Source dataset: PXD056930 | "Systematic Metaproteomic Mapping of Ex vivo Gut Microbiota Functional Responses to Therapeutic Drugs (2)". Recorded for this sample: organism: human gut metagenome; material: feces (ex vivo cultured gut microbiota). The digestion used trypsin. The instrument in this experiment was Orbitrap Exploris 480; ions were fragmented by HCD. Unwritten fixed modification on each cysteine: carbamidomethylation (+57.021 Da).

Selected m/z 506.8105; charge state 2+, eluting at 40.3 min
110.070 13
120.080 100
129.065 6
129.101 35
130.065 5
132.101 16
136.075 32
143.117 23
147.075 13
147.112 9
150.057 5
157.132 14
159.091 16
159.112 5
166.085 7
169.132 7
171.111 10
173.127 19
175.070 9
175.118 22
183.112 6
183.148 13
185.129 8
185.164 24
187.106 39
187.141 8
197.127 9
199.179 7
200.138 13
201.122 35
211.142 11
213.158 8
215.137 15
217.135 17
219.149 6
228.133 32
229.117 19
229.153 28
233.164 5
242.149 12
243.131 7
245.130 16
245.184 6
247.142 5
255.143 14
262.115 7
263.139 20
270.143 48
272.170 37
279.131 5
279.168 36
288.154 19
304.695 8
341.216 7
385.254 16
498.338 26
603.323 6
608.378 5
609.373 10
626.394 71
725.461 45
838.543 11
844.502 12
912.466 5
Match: SSLVQLIPR (confidence 98%)
Chemical formula: C45H81N13O13
Calculated mass: 1011.6077 Da
Cleavages seen: 7 of 8
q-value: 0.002
Neutral mass: 1011.606 Da
Order not fixed by the main ion series: none
Annotation:
- a2, 147.075
- b2, 175.070
- y1, 175.118
- y2-NH3, 255.143
- b3-H2O, 270.143
- y2, 272.170
- b3, 288.154
- internal LVQ, 341.216
- y3, 385.254
- y4, 498.338
- y5-NH3, 609.373
- y5, 626.394
- y6, 725.461
- y7, 838.543